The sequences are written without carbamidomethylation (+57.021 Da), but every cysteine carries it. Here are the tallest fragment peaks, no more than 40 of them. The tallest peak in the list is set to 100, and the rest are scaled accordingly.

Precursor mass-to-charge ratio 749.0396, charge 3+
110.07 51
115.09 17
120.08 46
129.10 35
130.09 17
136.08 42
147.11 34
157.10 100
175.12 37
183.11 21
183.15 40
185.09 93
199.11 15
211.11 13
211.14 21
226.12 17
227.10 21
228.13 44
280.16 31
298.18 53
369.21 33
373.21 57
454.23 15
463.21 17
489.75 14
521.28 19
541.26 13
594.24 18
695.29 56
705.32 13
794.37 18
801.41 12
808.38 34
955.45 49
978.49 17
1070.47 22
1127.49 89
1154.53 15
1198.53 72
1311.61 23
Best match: HENNLSVLAISNM(+15.99)EASSTLAK
Reliability: 0.90
Modified residues: oxidation on M13 | Precursor mass error: -3.8 ppm | Backbone bonds with an ion: 5 of 20 | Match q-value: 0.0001 | Protein: AT-rich interactive domain-containing protein 2 (ARID2, Q68CP9) | Protein positions: 1793-1813 | Protein's organism: Homo sapiens | Measured neutral mass: 2244.097 Da | Order not fixed by the main ion series: H1-V7, S11-A20
Fragment annotation: y1 = 147.11, y11 = 1154.53, b7 = 794.37, b8²⁺ = 454.23, b9 = 978.49, b9²⁺ = 489.75, y1-H2O = 129.10, y1-NH3 = 130.09, immonium H = 110.07

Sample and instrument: Source species: Homo sapiens. PBAF (expressed in Expi293F cells) mixed 1:1 with acetylated nucleosome plus ADP-BeF3, cross-linked with DSS, acetone precipitated, reduced, alkylated, trypsin digested, C18 desalted; EASY-nLC, Q Exactive DDA, pLink2 analysis. enzyme=trypsin. Fragment spectra were generated by HCD and measured on Q Exactive.